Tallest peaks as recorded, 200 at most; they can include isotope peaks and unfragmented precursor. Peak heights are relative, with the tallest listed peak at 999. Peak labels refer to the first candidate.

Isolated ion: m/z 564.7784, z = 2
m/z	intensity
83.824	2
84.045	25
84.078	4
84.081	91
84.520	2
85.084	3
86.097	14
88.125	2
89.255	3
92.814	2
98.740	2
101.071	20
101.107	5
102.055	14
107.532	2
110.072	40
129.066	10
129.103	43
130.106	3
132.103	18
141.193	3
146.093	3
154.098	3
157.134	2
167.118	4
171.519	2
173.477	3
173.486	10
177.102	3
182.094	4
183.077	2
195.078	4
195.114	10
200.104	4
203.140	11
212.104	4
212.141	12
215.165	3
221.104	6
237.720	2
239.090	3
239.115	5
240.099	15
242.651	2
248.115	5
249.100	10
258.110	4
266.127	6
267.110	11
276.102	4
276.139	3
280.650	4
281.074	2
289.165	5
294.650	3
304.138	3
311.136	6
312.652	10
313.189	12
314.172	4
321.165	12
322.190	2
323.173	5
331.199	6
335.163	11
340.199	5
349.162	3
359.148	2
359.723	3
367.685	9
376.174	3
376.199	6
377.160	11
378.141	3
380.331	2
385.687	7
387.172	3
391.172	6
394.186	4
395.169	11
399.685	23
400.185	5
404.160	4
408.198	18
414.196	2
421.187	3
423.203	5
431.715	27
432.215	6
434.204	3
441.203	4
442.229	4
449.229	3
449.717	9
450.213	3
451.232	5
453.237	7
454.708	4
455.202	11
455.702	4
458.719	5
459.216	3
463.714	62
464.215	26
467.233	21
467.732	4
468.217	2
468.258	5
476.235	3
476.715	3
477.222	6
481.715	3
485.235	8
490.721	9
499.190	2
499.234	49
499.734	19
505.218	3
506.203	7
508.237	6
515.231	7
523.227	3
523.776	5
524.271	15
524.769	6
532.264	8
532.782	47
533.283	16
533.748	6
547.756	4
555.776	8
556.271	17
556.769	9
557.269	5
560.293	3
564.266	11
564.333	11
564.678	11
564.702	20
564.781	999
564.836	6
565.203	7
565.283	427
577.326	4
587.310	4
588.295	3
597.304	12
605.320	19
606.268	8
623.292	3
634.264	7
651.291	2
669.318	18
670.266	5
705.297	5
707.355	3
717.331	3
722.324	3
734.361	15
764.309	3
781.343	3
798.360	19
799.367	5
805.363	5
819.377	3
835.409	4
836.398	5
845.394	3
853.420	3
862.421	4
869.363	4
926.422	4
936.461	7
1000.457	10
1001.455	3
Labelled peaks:
- y1 +L, 132.103
- y2 +A, 203.140
- y3 +Q, 331.199
- y5 +HE, 597.304
- y7 +QQ, 853.420
- y8 +M(+15.99), 1000.457
- b2 +KM(+15.99), 276.139
- b4 +QQ, 532.264
- b5 +H, 669.318
- b5++, 335.163
- b6 +E, 798.360
- b6++, 399.685
- b7 +Q, 926.422
- b7++, 463.714
- b8++ +A, 499.234
- y3-H2O, 313.189
- y3-NH3, 314.172
- y4-H2O, 442.229
- y6-H2O, 707.355
- y7-H2O, 835.409
- y7-NH3, 836.398
- y8-CH4SO, 936.461
- b2-CH4SO, 212.141
- b3-CH4SO, 340.199
- b3-NH3, 387.172
- b4-CH4SO, 468.258
- b4-NH3, 515.231
- b5-CH4SO, 605.320
- b6-CH4SO, 734.361
- b6-NH3++, 391.172
- b7-CH4SO, 862.421
- b7-H2O++, 454.708
- b7-NH3++, 455.202
- b8-NH3++, 490.721
- a1, 101.107
- p-CH4SO++, 532.782
- p-H2O++, 555.776
- p-NH3++, 556.271
- p++, 564.781
- int(QHE-H2O), 377.160
- int(QQH), 394.186
- int(QHE), 395.169
- int(M(+15.99)QQ), 404.160
- int(QQHE), 523.227
- immonium E-H2O, 84.045
- immonium K-NH3, 84.081
- immonium L/I, 86.097
- immonium Q, 101.071
- immonium E, 102.055
- immonium H, 110.072
- immonium K-NH3 13C, 85.084
- b6++ 13C, 400.185
- b7-NH3++ 13C, 455.702
- b7++ 13C, 464.215
- b8++ 13C, 499.734
- p-CH4SO++ 13C, 533.283
- p-NH3++ 13C, 556.769
- p-NH3++ 13C2, 557.269
- p++ 13C, 565.283
- b6 13C, 799.367
- y8 13C, 1001.455
ID: KM(+15.99)QQHEQAL, probability 99%
PTMs: oxidation on M2 | Calculated mass: 1127.5393 Da | Mass error: +2.6 ppm | Share of listed intensity explained: 77% | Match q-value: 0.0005 | Organism: Homo sapiens

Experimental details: The sample was prepared from Homo sapiens. Sample conditions: run type: fraction series; strain: SK-N-MC expressing HLA-A*02:01; material: cells; health: Ewing sarcoma; treatment: interferon gamma; dose: 100 IU/mL; time: 24 h; extract: HLA class I peptides (bb7.2 immunoprecipitation); fraction: 10. No protease was used to prepare these peptides. Data were collected with HCD fragmentation on Orbitrap Fusion.